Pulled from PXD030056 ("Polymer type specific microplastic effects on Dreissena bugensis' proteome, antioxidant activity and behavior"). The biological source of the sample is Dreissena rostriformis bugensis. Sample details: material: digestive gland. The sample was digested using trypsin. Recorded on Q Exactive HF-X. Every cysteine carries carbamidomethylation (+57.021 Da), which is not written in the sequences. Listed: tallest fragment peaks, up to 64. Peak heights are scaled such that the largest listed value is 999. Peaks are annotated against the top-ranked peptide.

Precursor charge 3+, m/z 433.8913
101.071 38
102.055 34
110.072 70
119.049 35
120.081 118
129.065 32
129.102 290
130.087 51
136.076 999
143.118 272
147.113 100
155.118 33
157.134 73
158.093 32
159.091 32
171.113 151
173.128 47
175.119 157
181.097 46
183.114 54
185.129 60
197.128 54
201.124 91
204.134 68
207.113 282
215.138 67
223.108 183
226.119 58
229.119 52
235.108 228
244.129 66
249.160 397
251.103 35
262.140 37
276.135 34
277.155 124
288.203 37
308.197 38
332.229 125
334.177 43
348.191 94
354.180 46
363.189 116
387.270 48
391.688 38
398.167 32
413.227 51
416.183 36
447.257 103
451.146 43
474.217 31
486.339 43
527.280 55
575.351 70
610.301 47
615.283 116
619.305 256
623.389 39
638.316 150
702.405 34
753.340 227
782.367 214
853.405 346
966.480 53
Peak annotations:
ion	m/z
y1	147.113
y2	204.134
y3	332.229
y6	619.305
y7	782.367
y7^2	391.688
y9	966.480
b2	171.113
b3	334.177
b4	447.257
b8	853.405
y1-18	129.102
y1-17	130.087
a2	143.118
internal-IA-28	157.134
internal-IA	185.129
internal-AY-28	207.113
internal-AY	235.108
internal-DK	244.129
internal-YI-28	249.160
internal-YI	277.155
internal-AYI	348.191
internal-YGDD	451.146
imm. Y	136.076
Putative IDs:
1. VAYIAYGDDKGK - 99%
PTMs: none
Elemental formula: C59H90N14O19
Bonds covered: 9 of 11
Measured neutral mass: 1298.652 Da
Order taken from the database: V1-A2, G7-D8